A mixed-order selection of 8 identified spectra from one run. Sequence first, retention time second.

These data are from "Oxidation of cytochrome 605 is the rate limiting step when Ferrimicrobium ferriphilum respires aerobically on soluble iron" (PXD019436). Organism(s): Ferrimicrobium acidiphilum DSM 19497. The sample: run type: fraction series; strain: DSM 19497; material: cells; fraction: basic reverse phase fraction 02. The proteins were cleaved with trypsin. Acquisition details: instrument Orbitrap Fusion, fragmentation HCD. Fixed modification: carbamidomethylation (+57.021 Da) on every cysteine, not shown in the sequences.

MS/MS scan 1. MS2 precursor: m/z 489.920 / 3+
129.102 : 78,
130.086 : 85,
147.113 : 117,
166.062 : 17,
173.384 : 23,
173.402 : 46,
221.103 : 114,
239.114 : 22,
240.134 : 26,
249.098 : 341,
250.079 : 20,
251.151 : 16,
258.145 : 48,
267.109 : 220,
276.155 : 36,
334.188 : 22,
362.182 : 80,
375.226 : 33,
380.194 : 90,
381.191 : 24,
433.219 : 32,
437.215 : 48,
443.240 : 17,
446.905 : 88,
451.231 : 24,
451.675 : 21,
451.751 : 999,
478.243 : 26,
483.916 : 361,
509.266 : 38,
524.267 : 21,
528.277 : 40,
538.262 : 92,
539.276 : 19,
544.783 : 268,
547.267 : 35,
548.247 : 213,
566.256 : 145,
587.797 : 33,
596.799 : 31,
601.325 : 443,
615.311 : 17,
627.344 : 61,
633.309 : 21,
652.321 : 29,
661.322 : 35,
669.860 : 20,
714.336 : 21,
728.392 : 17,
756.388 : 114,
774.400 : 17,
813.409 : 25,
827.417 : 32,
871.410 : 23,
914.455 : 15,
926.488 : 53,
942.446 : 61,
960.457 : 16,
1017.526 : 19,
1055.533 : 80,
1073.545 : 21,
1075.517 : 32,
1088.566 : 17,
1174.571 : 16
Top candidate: EHIAN[Deamidated]LREEVEK
Chance of being right: 99%
Lower-ranked matches: none
Matched peaks: y1 at 147.113, y2 at 276.155, y3 at 375.226, y5 at 633.309, y7^2 at 451.751, y8 at 1017.526, y8^2 at 509.266, y9 at 1088.566, y9^2 at 544.783, y10^2 at 601.325, y11^2 at 669.860, y11^3 at 446.905, b2 at 267.109, b3 at 380.194, b4 at 451.231, b5 at 566.256, b9^2 at 547.267, b10^2 at 596.799, b11^2 at 661.322, y1-H2O at 129.102, y1-NH3 at 130.086, y2-H2O at 258.145, y7-NH3^2 at 443.240, b2-H2O at 249.098, b3-H2O at 362.182, b4-H2O at 433.219, b5-H2O at 548.247, b9-H2O at 1075.517, b9-H2O^2 at 538.262, b10-H2O at 1174.571, b10-H2O^2 at 587.797, b11-H2O^2 at 652.321, a2 at 239.114, parent-H2O^3 at 483.916, internal HI at 251.151, internal HIAN[Deamidated] at 437.215, internal LREE at 528.277
Recorded at 27.1 min

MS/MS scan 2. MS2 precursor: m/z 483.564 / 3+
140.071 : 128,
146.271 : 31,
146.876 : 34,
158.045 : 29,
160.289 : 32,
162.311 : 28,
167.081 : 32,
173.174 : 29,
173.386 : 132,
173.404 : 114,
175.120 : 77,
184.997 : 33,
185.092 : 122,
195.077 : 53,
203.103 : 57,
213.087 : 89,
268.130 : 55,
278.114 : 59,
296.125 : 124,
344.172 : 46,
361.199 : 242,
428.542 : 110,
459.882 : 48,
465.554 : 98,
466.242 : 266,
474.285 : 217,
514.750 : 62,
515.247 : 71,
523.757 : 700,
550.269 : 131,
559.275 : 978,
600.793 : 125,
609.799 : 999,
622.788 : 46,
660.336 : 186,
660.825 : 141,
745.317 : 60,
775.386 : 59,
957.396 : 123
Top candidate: ETTADRDGEIWR
Chance of being right: 99%
Lower-ranked matches: none
Matched peaks: y1 at 175.120, y2 at 361.199, y3 at 474.285, y7^2 at 466.242, y8^2 at 523.757, y9^2 at 559.275, y10^2 at 609.799, y2-NH3 at 344.172, y8-H2O^2 at 514.750, y8-NH3^2 at 515.247, y9-H2O^2 at 550.269, y10-H2O^2 at 600.793, b2-H2O at 213.087, b9-H2O at 957.396, a2 at 203.103
Recorded at 27.5 min

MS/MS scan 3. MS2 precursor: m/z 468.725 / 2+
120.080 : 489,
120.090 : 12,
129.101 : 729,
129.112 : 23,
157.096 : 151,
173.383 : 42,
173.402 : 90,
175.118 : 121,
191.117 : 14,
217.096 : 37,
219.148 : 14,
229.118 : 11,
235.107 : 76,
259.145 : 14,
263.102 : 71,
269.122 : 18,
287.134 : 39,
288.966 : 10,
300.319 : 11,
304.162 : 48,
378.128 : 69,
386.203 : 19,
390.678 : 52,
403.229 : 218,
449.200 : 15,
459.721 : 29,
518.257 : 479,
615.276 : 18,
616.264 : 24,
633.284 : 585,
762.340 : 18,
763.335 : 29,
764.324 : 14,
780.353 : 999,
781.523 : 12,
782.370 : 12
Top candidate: GVFDDVER
Chance of being right: 99%
Lower-ranked matches: none
Matched peaks: y1 at 175.118, y3 at 403.229, y4 at 518.257, y6 at 780.353, y6^2 at 390.678, b2 at 157.096, b3 at 304.162, b6 at 633.284, b7 at 762.340, y2-NH3 at 287.134, y3-NH3 at 386.203, y5-NH3 at 616.264, y6-NH3 at 763.335, b6-H2O at 615.276, a2 at 129.101, parent-H2O^2 at 459.721, internal VE at 229.118, internal FD-CO at 235.107, internal FD at 263.102, internal FDD at 378.128, imm(F) at 120.080, imm(R) at 129.112
Recorded at 30.7 min

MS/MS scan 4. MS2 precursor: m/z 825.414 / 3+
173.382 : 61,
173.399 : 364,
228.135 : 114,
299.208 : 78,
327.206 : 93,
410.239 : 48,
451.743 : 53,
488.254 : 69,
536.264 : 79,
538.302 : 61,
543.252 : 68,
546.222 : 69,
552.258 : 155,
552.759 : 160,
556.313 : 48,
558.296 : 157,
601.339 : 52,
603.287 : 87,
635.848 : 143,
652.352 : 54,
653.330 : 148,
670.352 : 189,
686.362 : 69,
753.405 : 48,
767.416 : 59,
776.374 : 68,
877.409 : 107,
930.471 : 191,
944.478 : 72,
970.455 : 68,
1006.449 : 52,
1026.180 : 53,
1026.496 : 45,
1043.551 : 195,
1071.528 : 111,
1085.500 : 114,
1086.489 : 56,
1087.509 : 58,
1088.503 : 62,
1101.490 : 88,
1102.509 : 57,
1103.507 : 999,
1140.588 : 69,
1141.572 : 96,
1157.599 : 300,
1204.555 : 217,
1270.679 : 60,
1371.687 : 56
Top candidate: LGGVTQNPYLNLTPETW[Dioxidation]YFTK
Chance of being right: 90%
Lower-ranked matches: none
Matched peaks: y4 at 558.296, y5 at 776.374, y6 at 877.409, y7 at 1006.449, y8 at 1103.507, y8^2 at 552.258, y9 at 1204.555, b3 at 228.135, b4 at 327.206, b6 at 556.313, b7 at 670.352, b8 at 767.416, b9 at 930.471, b10 at 1043.551, b11 at 1157.599, b12 at 1270.679, y8-H2O at 1085.500, y8-NH3 at 1086.489, y8-H2O^2 at 543.252, b5-H2O at 410.239, b6-H2O at 538.302, b7-H2O at 652.352, b7-NH3 at 653.330, b11-NH3 at 1140.588, a4 at 299.208, internal NPYL at 488.254, internal PETW[Dioxidation] at 546.222, internal PYLNL at 601.339, y8^2+i at 552.759
Recorded at 44.8 min

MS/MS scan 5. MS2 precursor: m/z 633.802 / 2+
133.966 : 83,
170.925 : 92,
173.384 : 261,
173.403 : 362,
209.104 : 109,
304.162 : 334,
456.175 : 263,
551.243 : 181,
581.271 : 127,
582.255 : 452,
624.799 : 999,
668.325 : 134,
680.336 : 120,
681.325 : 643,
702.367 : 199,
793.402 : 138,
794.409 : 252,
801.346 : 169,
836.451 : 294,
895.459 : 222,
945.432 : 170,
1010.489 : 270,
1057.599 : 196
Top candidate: QGADTLVYDQ[Deamidated]R
Chance of being right: 99%
Lower-ranked matches: none
Matched peaks: y2 at 304.162, y4 at 582.255, y5 at 681.325, y6 at 794.409, y7 at 895.459, y8 at 1010.489, b5-NH3 at 456.175, b7-NH3 at 668.325, b9-H2O at 945.432, parent-H2O^2 at 624.799
Recorded at 28.1 min

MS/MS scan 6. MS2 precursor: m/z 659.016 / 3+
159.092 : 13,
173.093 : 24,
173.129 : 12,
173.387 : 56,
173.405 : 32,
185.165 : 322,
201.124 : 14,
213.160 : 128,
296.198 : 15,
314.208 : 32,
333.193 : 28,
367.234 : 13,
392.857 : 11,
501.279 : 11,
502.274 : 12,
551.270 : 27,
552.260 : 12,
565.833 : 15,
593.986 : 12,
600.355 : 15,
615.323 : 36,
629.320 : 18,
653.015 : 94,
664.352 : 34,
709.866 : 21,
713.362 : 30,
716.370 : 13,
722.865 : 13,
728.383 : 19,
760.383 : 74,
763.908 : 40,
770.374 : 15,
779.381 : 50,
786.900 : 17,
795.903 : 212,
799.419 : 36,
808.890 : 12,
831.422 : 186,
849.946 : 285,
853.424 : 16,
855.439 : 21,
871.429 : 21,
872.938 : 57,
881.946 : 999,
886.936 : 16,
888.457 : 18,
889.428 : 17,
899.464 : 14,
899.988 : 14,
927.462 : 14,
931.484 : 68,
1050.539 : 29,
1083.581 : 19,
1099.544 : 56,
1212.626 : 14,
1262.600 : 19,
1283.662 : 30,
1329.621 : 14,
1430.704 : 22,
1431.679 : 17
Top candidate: LVTAATRPDGTIDLAM[Oxidation]WK
Chance of being right: 98%
Lower-ranked matches: none
Matched peaks: y2 at 333.193, y4 at 551.270, y5 at 664.352, y6 at 779.381, y9 at 1050.539, y11 at 1262.600, y12^2 at 709.866, y13^2 at 760.383, y14^2 at 795.903, y15^2 at 831.422, y16^2 at 881.946, y17^2 at 931.484, b2 at 213.160, b3 at 314.208, b11 at 1083.581, y5-CH4SO at 600.355, y13-CH4SO^2 at 728.383, y14-CH4SO^2 at 763.908, y14-H2O^2 at 786.900, y15-CH4SO^2 at 799.419, y16-CH4SO^2 at 849.946, y16-H2O^2 at 872.938, b3-H2O at 296.198, b4-H2O at 367.234, a2 at 185.165, parent-H2O^3 at 653.015, internal TA at 173.093, internal VT-CO at 173.129, internal VT at 201.124, imm(W) at 159.092
Recorded at 36.6 min

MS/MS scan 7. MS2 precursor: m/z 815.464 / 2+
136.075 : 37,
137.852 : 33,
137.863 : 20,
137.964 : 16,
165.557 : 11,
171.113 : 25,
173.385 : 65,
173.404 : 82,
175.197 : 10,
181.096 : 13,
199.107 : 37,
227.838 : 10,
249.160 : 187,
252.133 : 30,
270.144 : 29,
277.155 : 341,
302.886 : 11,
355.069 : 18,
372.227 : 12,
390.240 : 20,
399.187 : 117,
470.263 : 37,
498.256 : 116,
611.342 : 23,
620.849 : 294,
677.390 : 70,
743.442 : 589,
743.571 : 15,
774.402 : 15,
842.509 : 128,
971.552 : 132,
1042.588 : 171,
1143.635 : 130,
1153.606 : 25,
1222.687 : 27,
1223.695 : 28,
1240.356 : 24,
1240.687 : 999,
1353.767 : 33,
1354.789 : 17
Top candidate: YLIPTAEVPLTSLGR
Chance of being right: 99%
Lower-ranked matches: none
Matched peaks: y7 at 743.442, y7^2 at 372.227, y8 at 842.509, y9 at 971.552, y10 at 1042.588, y11 at 1143.635, y12 at 1240.687, y12^2 at 620.849, y13 at 1353.767, y13^2 at 677.390, b2 at 277.155, b3 at 390.240, y12-H2O at 1222.687, a2 at 249.160, internal LG at 171.113, internal PT-H2O at 181.096, internal PT at 199.107, internal PTA-H2O at 252.133, internal PTA at 270.144, internal PTAE at 399.187, internal PTAEV at 498.256, imm(Y) at 136.075, y12-H2O+i at 1223.695
Recorded at 43.5 min

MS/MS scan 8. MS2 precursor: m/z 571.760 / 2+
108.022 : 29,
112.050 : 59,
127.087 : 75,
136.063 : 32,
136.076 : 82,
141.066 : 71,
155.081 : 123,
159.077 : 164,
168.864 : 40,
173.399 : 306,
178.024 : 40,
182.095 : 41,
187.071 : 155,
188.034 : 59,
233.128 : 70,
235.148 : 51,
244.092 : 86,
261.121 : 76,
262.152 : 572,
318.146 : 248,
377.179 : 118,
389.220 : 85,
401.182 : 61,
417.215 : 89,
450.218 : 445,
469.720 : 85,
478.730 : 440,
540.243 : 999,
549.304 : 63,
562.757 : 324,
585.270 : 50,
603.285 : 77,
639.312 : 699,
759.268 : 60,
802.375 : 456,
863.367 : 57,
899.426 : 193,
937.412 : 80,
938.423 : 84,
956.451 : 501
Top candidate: GQ[Deamidated]GPYVYDSR
Chance of being right: 98%
Lower-ranked matches: none
Matched peaks: y2 at 262.152, y3 at 377.179, y4 at 540.243, y5 at 639.312, y6 at 802.375, y7 at 899.426, y7^2 at 450.218, y8 at 956.451, y8^2 at 478.730, b2 at 187.071, b3 at 244.092, b6 at 603.285, y8-H2O^2 at 469.720, b6-H2O at 585.270, b8-H2O at 863.367, a2 at 159.077, parent-H2O^2 at 562.757, internal GP-CO at 127.087, internal GP at 155.081, internal GPY at 318.146, internal GPYV at 417.215, imm(Y) at 136.076
Recorded at 25.8 min